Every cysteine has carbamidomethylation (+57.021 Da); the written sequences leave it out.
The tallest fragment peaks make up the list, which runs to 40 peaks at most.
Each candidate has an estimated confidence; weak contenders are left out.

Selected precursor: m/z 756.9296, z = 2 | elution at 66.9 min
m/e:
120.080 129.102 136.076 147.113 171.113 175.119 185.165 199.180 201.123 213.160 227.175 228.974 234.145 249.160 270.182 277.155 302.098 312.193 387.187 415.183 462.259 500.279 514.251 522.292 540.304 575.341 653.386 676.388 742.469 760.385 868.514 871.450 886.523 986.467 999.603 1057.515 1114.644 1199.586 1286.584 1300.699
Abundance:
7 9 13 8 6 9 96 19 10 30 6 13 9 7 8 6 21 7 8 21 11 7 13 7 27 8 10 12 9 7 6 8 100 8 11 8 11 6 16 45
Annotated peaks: none
Proposed peptides: unknown
Precursor neutral mass: 1511.845 Da

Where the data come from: Sample conditions: organism: Metallosphaera javensis and Candidatus Micrarchaeota ARM-1; material: whole cells; treatment: co-culture with symbiont ARM-1. Digestion protease: trypsin. Instrument: Orbitrap Exploris 480; fragmentation: HCD.